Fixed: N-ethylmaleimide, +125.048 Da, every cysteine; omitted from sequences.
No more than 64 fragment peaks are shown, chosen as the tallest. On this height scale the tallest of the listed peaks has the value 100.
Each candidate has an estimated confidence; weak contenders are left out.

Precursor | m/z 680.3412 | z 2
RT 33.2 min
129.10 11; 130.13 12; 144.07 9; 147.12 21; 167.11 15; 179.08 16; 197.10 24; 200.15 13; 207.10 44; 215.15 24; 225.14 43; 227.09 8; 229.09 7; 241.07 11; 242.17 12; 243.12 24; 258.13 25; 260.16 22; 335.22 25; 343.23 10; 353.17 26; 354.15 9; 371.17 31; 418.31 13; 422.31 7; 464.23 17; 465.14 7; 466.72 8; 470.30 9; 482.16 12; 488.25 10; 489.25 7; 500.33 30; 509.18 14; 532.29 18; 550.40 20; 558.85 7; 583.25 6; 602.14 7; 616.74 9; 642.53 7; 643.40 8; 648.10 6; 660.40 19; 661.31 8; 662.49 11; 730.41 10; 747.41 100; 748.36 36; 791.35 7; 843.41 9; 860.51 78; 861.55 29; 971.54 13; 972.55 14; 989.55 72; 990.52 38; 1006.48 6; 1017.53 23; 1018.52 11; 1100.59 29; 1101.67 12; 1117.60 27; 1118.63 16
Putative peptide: (+42.01)-EAQELSQNSAIK (40%)
Precursor neutral mass: 1358.668 Da
Explained peaks:
m/z 147.12: y1
m/z 260.16: y2
m/z 418.31: y4
m/z 532.29: y5
m/z 660.40: y6
m/z 747.41: y7
m/z 860.51: y8
m/z 989.55: y9
m/z 1117.60: y10
m/z 243.12: b2
m/z 371.17: b3
m/z 500.33: b4
m/z 129.10: y1-H2O
m/z 130.13: y1-NH3
m/z 242.17: y2-H2O
m/z 643.40: y6-NH3
m/z 730.41: y7-NH3
m/z 971.54: y9-H2O
m/z 972.55: y9-NH3
m/z 225.14: b2-H2O
m/z 353.17: b3-H2O
m/z 482.16: b4-H2O
m/z 144.07: a1
m/z 215.15: a2
m/z 343.23: a3
m/z 1100.59: b10 or y10-NH3
m/z 661.31: y6 iso1
m/z 748.36: y7 iso1
m/z 861.55: y8 iso1
m/z 990.52: y9 iso1
m/z 1118.63: y10 iso1

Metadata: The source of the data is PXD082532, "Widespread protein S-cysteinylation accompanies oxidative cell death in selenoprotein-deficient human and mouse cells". The study's record names Homo sapiens and Mus musculus. Sample details: extract: in-gel tryptic digest. Cleavage enzyme: trypsin. Fragmentation was carried out by HCD, with Orbitrap Fusion Lumos as the instrument. Fragment masses are of low resolution, good to about 0.5 m/z.